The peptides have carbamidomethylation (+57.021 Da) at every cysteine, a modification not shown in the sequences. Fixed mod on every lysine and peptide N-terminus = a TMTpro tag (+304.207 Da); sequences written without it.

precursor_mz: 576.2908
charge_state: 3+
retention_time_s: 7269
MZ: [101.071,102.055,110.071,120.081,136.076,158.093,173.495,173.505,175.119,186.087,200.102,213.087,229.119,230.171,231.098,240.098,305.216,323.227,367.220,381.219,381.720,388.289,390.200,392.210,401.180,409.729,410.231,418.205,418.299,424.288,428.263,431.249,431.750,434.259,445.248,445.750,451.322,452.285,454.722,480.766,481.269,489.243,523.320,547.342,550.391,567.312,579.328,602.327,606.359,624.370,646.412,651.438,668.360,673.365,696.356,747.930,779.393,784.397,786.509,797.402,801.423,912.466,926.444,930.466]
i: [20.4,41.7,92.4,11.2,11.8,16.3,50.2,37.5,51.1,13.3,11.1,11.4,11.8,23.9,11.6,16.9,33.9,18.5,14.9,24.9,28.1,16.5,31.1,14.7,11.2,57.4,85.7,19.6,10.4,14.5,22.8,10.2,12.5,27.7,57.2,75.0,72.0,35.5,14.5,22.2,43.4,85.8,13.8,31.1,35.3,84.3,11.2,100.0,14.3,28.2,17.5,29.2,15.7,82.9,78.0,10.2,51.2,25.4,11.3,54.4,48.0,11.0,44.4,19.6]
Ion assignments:
y5 602.327
y4 489.243
b2 567.312
y6 673.365
b3 696.356
b4 797.402
b4-18 779.393
y1 175.119
y7 801.423
b5 926.444
E immonium 102.055
b1 452.285
cleaved tag 305.216
y7-17 784.397
Q immonium 101.071
y3 418.205
y8 930.466
y1-17 158.093
a3 668.360
y7-18^2 392.210
a1 424.288
AN internal 186.087
ET internal 231.098
ET-18 internal 213.087
y3-17 401.180
F immonium 120.081
QA internal 200.102
Candidates, best first: {"FDETEQALANER": "almost certain"}
Calculated monoisotopic mass: 1725.8494 Da | Intensity explained: 48% | Bond coverage: 10 of 11 | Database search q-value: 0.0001 | Species: Mus musculus | Precursor neutral mass: 1725.851 Da

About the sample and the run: The analysed material came from Mus musculus. The peptides result from digestion with trypsin. Instrument: Orbitrap Fusion; fragmentation: HCD.